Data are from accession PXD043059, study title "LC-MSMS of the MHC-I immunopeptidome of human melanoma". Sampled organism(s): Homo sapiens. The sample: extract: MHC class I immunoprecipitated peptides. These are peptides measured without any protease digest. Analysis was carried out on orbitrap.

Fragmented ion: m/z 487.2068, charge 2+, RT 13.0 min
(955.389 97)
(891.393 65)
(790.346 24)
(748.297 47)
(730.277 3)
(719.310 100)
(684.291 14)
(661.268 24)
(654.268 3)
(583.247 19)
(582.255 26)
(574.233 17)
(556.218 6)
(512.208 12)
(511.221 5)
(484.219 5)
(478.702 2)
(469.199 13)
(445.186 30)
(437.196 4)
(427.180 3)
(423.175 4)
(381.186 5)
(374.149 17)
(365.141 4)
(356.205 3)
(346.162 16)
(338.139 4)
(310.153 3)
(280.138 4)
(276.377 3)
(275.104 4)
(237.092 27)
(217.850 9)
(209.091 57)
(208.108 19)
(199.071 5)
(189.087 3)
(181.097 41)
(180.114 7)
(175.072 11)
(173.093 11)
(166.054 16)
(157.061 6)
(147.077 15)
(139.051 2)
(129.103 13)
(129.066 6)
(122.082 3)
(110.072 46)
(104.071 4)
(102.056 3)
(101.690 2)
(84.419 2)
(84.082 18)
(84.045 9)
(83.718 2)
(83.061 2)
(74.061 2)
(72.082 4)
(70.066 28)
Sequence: QPSSEAHAM[Oxidation]
Match probability: 0.99
Modified residues: oxidation on M9 | Formula: C38H60N12O16S | Calculated monoisotopic mass: 972.3971 Da | Precursor error: +2.0 ppm | Matched intensity: 62% | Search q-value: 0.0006 | Protein match: Polyhomeotic-like protein 2 (PHC2, Q8IXK0) | Species: Homo sapiens | Precursor neutral mass: 972.399 Da | Residues the ladder does not order: none
Peak identities:
b7-18: 719.310
b2-17: 209.091
y7: 748.297
H immonium: 110.072
y4: 445.186
P immonium: 70.066
y2: 237.092
b6-18: 582.255
b8-18: 790.346
y6: 661.268
b2-18: 208.108
b6-17: 583.247
y5: 574.233
y3: 374.149
y1: 166.054
internal SS-28: 147.077
b5-17: 512.208
internal SS: 175.072
y2-64: 173.093
E-18 immonium: 84.045
y5-18: 556.218
internal SS-18: 157.061
b5-18: 511.221
y8^2+: 423.175
y7-18: 730.277
y3-64: 310.153
E immonium: 102.056
y4-18: 427.180
prec-17^2+: 478.702